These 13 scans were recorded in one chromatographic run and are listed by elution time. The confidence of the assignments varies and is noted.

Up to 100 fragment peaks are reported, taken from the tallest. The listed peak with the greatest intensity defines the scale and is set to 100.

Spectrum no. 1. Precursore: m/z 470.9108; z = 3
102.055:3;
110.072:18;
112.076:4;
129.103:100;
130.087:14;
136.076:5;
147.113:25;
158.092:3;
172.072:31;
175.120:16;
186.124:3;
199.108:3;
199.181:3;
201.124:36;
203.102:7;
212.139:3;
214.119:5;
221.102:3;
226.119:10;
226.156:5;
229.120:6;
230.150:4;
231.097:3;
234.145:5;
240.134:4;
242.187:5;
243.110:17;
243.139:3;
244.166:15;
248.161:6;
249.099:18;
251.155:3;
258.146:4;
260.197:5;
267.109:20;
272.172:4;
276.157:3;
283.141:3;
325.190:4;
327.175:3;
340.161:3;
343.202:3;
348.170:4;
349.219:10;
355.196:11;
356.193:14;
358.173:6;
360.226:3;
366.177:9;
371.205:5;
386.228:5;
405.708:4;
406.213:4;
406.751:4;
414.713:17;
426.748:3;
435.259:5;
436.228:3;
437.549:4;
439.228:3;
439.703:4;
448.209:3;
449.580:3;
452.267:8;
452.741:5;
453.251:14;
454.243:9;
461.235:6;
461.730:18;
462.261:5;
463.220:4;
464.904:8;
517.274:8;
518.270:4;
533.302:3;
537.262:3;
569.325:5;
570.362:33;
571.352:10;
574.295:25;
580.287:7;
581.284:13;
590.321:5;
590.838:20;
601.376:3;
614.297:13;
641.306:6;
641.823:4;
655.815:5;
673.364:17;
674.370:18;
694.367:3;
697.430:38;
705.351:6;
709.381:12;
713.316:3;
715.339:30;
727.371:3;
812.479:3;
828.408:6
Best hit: no reliable match
Measured neutral mass: 1409.711 Da

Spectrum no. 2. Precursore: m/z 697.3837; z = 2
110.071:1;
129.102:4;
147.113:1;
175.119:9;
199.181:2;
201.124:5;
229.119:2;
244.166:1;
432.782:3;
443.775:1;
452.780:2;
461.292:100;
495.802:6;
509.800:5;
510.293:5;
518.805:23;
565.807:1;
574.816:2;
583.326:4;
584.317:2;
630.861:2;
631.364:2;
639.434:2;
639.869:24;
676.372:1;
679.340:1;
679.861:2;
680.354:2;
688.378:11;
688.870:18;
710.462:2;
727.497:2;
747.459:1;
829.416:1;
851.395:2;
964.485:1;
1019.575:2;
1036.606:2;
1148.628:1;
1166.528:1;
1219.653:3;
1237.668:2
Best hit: unknown
Measured neutral mass: 1392.753 Da

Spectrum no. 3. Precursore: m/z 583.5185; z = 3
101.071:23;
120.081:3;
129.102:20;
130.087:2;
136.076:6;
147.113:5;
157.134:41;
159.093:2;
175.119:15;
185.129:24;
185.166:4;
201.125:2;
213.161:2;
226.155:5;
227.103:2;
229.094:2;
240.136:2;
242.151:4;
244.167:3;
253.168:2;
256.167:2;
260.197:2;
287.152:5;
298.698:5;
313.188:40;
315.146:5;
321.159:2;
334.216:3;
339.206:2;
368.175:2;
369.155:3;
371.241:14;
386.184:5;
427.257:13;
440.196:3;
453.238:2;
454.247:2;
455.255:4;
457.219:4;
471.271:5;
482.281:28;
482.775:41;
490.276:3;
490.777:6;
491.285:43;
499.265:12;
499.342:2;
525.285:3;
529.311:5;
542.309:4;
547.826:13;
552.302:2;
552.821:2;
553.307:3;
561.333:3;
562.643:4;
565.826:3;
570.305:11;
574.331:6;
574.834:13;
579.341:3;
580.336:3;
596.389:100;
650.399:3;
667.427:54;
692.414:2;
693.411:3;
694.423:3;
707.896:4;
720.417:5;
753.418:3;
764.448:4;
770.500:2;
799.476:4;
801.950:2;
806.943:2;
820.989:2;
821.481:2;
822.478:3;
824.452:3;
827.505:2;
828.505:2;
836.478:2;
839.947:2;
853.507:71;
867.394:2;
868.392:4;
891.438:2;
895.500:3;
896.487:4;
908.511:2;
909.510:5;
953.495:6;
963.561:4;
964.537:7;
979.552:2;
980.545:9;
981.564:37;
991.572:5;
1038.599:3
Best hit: none found
Measured neutral mass: 1747.534 Da
Seems to contain ions of: AIQWAPKPVR [z=2] - 175.119 (y1), 185.129 (b2), 313.188 (b3), 371.241 (y3), 499.265 (b4), 570.305 (b5), 596.389 (y5), 667.427 (y6), 853.507 (y7), 981.564 (y8), 991.572 (b9)

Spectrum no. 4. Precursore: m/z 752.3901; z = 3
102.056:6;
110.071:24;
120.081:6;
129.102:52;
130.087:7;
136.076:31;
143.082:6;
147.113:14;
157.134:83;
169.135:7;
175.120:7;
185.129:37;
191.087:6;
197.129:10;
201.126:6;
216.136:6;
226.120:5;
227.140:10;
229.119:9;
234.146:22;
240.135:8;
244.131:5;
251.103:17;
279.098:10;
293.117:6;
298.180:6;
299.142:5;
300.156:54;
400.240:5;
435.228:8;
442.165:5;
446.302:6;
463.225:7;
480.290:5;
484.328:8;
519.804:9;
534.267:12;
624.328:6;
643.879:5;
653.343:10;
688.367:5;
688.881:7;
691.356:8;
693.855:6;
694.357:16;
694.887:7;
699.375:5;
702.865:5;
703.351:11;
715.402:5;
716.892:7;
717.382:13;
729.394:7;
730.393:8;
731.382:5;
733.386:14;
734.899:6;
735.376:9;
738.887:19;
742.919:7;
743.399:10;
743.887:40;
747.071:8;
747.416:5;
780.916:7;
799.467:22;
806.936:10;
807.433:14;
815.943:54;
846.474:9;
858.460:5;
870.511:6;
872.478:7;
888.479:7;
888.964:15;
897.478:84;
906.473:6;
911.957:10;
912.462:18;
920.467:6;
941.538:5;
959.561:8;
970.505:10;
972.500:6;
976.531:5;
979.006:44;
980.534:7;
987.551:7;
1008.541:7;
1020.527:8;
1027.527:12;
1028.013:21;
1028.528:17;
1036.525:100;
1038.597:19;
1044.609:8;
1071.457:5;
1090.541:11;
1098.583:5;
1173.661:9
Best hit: ALNYYENTIENKRAELVSK (90%)
Measured neutral mass: 2254.148 Da
Explained peaks: 102.056 (imm(E)), 129.102 (y1-H2O), 130.087 (y1-NH3), 136.076 (imm(Y)), 147.113 (y1), 157.134 (a2), 185.129 (b2), 216.136 (y2-H2O), 234.146 (y2), 446.302 (y4), 643.879 (y11^2+), 806.936 (y14-H2O^2+), 807.433 (y14-NH3^2+), 815.943 (y14^2+), 888.479 (y15-H2O^2+), 888.964 (y15-NH3^2+), 897.478 (y15^2+), 979.006 (y16^2+), 1044.609 (y9), 1173.661 (y10)

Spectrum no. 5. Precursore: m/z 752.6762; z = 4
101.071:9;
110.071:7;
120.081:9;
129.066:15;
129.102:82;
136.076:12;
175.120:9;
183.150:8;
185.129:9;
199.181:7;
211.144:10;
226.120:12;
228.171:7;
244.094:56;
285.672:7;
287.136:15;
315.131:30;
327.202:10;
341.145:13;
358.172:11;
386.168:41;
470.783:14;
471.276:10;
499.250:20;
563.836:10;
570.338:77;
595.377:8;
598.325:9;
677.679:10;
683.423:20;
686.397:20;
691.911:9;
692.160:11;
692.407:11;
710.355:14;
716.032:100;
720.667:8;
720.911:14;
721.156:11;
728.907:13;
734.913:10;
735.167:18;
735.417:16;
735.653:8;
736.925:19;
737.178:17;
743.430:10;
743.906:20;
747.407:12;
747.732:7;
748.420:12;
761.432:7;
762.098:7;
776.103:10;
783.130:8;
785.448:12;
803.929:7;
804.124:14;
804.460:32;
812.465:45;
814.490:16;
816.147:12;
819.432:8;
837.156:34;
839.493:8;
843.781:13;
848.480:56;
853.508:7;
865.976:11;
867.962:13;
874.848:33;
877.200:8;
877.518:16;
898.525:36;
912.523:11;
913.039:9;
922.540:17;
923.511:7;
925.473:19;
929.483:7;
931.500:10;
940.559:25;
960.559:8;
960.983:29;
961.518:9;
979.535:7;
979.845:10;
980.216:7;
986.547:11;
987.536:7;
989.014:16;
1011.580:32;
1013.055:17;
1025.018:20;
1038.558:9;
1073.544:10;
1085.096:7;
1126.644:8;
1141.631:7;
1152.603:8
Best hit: AGDAAIVKLM[+15.9949]PTKPLVMESVKEIPQLGR (99%)
Measured neutral mass: 3006.676 Da
Explained peaks: 101.071 (a2), 129.066 (b2), 175.120 (y1), 183.150 (int PL-CO), 185.129 (int AI), 211.144 (int PL), 226.120 (int PQ), 228.171 (int VK), 244.094 (b3), 285.672 (y5^2+), 287.136 (a4), 315.131 (b4), 327.202 (int PTK), 358.172 (a5), 386.168 (b5), 470.783 (y8^2+), 499.250 (b6), 563.836 (y10^2+), 570.338 (y5), 598.325 (b7), 683.423 (y6), 734.913 (y27^4+), 735.167 (y27^4+ isotope), 735.417 (y27^4+ 2nd isotope), 748.420 (precursor-NH3^4+), 761.432 (y20^3+), 804.124 (y21^3+), 804.460 (y21^3+ isotope), 812.465 (y7), 837.156 (y22^3+), 839.493 (b9), 848.480 (y15^2+), 874.848 (y23^3+), 898.525 (y24^3+), 912.523 (y16^2+), 922.540 (y8-H2O), 940.559 (y8), 960.559 (y26^3+), 979.535 (y27^3+), 986.547 (b10), 1011.580 (y18^2+), 1085.096 (y19^2+), 1126.644 (y10), 1141.631 (y20^2+)

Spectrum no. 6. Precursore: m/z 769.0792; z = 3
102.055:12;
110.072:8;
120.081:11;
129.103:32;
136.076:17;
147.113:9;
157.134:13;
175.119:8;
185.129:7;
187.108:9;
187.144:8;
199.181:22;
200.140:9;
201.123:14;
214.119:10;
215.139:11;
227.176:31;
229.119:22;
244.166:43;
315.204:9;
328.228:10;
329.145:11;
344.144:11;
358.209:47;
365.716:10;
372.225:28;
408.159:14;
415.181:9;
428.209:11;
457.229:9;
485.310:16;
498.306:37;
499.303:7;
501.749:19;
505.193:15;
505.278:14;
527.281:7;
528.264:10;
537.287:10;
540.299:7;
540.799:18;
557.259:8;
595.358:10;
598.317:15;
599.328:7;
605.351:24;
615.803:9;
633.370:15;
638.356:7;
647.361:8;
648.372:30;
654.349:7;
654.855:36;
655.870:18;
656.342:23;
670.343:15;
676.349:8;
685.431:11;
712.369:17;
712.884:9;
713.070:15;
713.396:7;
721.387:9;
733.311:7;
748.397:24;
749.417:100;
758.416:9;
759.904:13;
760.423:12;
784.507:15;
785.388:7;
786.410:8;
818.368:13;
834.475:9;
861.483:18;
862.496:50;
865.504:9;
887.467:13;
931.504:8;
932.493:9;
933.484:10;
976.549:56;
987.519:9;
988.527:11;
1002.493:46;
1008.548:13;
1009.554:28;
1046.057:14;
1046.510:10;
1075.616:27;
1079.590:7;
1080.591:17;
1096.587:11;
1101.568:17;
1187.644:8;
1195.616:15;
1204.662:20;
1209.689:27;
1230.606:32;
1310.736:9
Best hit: ALKANPYEDVEVNITYIGAPK (99%)
Measured neutral mass: 2304.216 Da
Explained peaks: 102.055 (imm(E)), 129.103 (y1-H2O), 136.076 (imm(Y)), 147.113 (y1), 157.134 (a2), 185.129 (b2), 244.166 (y2), 315.204 (y3), 344.144 (int EDV), 372.225 (y4), 485.310 (y5), 498.306 (b5), 501.749 (b9^2+), 505.193 (int PYED), 595.358 (b6), 615.803 (b11^2+), 648.372 (y6), 733.311 (int PYEDVE), 749.417 (y7), 758.416 (b7), 887.467 (b8), 976.549 (y9), 1002.493 (b9), 1075.616 (y10), 1101.568 (b10), 1187.644 (y11-NH3), 1204.662 (y11), 1230.606 (b11)
Probably co-isolated: LDLDAFIDKTQTR [z=2] - 175.119 (y1), 229.119 (b2), 457.229 (b4), 505.278 (y4), 528.264 (b5), 633.370 (y5), 748.397 (y6), 861.483 (y7), 1008.548 (y8), 1079.590 (y9)

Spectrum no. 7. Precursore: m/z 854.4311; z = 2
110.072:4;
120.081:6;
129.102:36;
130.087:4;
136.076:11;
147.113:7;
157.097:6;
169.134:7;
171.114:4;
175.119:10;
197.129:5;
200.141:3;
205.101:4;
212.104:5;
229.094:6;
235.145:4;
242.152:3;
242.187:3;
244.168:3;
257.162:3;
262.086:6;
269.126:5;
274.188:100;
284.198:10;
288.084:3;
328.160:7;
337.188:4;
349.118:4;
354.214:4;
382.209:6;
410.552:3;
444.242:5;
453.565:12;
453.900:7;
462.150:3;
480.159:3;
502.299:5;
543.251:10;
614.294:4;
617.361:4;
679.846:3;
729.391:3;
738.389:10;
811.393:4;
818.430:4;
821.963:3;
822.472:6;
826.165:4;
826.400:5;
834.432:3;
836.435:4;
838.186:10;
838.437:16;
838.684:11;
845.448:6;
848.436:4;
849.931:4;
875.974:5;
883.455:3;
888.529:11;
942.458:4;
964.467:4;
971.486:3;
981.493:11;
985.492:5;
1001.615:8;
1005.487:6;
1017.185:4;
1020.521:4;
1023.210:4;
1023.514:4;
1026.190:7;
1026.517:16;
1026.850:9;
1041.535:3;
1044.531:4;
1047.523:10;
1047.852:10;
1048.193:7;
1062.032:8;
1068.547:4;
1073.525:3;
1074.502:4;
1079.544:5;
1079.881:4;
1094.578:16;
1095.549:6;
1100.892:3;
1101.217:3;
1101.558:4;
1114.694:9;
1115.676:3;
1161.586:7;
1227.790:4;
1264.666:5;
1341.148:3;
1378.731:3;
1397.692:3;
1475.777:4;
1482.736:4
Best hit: TMPNGIIYNTLDVEK (85%)
Measured neutral mass: 1706.848 Da
Explained peaks: 129.102 (y1-H2O), 130.087 (y1-NH3), 136.076 (imm(Y)), 147.113 (y1), 205.101 (a2), 614.294 (b6), 729.391 (y13-H2O^2+), 738.389 (y13^2+), 818.430 (y7), 964.467 (y8-NH3), 981.493 (y8), 1094.578 (y9), 1264.666 (y11), 1378.731 (y12), 1475.777 (y13)

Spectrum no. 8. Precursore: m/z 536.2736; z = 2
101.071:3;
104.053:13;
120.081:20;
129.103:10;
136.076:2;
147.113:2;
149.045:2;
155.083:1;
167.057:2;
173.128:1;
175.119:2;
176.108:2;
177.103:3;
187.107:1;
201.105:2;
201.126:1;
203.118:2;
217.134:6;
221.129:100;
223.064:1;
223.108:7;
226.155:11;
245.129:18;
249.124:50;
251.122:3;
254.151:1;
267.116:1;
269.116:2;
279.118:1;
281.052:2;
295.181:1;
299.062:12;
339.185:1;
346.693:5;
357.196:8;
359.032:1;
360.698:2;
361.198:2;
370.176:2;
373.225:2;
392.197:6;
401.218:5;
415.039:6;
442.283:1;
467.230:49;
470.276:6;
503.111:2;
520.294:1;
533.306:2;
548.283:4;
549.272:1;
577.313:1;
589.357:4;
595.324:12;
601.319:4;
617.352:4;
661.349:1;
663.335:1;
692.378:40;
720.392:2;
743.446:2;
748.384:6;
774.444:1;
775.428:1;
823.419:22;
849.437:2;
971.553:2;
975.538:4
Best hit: unidentified
Measured neutral mass: 1070.533 Da

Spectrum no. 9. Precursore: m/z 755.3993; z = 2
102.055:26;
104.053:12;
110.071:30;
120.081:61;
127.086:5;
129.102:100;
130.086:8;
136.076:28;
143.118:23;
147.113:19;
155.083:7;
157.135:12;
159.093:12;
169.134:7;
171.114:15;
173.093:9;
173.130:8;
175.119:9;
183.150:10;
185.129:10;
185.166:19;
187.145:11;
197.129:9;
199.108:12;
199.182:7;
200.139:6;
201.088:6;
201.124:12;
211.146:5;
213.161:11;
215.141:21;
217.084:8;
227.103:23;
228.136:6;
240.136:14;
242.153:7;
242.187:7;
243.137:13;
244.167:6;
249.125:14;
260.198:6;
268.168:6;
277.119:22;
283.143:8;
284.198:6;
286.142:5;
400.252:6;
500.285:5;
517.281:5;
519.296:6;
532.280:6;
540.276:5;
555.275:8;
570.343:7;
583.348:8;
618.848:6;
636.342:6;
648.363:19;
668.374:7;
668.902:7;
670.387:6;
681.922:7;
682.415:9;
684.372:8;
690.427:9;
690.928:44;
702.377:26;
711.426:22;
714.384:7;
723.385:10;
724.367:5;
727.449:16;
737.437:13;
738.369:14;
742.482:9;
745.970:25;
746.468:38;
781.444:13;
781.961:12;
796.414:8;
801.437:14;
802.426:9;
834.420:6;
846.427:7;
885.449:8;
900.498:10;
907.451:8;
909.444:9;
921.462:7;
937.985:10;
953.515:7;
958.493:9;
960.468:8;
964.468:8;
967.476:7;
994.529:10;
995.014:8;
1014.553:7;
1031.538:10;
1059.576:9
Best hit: unknown
Measured neutral mass: 1508.784 Da

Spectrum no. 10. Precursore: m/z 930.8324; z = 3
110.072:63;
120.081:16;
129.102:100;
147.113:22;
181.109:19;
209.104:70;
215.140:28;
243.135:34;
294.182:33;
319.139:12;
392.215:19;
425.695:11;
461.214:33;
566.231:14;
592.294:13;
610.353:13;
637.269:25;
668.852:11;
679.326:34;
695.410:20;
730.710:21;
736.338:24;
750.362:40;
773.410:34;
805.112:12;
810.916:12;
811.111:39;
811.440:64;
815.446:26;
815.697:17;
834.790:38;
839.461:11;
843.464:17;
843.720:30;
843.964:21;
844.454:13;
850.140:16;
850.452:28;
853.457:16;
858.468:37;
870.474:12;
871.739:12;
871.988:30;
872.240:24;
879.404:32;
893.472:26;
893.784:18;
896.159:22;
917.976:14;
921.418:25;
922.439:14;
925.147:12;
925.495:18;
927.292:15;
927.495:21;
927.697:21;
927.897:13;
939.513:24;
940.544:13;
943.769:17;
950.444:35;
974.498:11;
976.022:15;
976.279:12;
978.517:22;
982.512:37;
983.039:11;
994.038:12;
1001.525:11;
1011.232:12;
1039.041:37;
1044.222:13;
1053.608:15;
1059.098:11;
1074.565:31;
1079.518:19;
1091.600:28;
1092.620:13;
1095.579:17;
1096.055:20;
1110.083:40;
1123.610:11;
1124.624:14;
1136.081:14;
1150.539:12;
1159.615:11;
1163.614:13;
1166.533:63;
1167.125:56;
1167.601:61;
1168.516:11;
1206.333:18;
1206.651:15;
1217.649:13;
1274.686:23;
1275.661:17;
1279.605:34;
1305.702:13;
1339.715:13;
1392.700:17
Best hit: IENTSELEKELDGLKIDDVEIIFK (99%)
Measured neutral mass: 2789.475 Da
Explained peaks: 120.081 (imm(F)), 129.102 (y1-H2O), 147.113 (y1), 215.140 (a2), 243.135 (b2), 294.182 (y2), 610.353 (y10^2+), 695.410 (y12^2+), 850.452 (b15^2+), 925.147 (precursor-NH3^3+), 978.517 (y8), 994.038 (y17-NH3^2+), 1059.098 (y18^2+), 1074.565 (y9-NH3), 1091.600 (y9), 1123.610 (y19^2+), 1136.081 (b20^2+), 1167.125 (y20^2+), 1217.649 (y21^2+), 1274.686 (y22^2+)

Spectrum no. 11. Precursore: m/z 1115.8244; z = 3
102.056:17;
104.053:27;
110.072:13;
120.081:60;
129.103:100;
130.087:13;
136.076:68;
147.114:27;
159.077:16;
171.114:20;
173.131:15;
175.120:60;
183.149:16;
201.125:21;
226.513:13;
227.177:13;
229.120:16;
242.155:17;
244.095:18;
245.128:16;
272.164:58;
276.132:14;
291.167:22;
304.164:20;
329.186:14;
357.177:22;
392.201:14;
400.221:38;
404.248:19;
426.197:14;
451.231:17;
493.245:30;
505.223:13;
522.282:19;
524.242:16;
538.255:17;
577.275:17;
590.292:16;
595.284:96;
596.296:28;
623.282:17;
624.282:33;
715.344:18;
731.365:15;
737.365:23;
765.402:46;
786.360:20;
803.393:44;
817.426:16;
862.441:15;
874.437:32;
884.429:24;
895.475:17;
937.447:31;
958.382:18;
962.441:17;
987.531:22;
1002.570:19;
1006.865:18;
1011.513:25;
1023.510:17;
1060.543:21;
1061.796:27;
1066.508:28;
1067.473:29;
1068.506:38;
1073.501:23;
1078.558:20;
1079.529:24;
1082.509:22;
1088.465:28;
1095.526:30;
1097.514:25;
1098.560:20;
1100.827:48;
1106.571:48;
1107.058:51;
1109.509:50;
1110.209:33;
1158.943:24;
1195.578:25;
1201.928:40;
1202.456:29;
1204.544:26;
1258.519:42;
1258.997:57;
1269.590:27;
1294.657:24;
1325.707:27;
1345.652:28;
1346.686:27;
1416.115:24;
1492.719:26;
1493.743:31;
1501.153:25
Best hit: no reliable match
Measured neutral mass: 3344.451 Da

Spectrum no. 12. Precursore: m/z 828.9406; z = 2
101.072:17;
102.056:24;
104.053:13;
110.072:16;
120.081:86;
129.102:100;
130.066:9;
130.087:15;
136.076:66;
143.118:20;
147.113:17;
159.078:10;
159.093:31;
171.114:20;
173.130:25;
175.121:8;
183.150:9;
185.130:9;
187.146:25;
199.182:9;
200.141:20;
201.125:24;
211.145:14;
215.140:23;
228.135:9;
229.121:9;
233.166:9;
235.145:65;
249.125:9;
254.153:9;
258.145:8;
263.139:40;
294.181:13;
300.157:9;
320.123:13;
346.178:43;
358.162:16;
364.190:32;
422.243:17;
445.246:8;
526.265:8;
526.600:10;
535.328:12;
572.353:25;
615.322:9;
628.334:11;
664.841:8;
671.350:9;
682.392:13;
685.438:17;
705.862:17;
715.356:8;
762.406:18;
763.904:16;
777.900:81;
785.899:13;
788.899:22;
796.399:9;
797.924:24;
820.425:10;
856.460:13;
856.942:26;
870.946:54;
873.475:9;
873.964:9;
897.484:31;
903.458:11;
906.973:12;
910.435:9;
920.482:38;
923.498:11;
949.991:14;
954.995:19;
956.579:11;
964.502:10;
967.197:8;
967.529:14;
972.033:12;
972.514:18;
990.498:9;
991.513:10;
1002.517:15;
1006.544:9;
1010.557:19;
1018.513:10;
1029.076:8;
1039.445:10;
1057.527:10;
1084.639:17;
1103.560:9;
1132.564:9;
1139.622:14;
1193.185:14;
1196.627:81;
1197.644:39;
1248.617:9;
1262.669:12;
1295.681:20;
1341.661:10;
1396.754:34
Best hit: unidentified
Measured neutral mass: 1655.867 Da

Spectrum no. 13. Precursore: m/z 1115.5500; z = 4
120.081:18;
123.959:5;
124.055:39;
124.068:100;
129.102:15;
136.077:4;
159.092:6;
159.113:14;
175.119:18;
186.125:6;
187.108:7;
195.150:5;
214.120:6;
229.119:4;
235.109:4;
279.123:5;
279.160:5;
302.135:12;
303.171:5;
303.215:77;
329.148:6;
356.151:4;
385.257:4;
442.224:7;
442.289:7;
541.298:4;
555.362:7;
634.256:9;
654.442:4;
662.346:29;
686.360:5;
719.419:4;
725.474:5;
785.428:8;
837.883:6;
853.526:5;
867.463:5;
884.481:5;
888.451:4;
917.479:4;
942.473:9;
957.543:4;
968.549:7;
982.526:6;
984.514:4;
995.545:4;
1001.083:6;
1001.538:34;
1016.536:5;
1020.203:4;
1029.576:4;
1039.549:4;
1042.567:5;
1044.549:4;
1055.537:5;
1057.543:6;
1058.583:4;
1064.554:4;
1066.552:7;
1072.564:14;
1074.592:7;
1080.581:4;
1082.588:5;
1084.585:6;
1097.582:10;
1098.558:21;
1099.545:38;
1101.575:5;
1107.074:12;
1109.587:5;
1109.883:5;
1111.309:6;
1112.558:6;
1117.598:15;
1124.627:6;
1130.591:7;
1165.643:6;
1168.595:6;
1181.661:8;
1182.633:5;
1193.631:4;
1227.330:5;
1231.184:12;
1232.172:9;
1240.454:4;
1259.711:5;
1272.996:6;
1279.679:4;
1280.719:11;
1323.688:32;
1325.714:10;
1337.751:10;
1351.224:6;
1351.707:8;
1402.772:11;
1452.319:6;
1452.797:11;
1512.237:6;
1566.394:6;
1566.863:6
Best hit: not identified
Measured neutral mass: 4458.171 Da

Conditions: The study covers Nitratidesulfovibrio vulgaris str. Hildenborough and Methanococcus maripaludis S2. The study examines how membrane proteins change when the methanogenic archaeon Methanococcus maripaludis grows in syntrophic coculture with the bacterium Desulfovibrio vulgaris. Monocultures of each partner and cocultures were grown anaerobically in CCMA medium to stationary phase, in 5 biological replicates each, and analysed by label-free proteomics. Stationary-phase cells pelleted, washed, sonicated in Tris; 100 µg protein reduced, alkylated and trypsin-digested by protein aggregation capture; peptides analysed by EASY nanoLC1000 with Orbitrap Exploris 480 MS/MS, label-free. Sample details: treatment: monoculture; material: whole cells; medium: CCMA medium, anaerobic, 37 °C; time: stationary phase. The enzyme used for digestion was trypsin. Mass spectrometer: Orbitrap Exploris 480. Fragmentation method: HCD.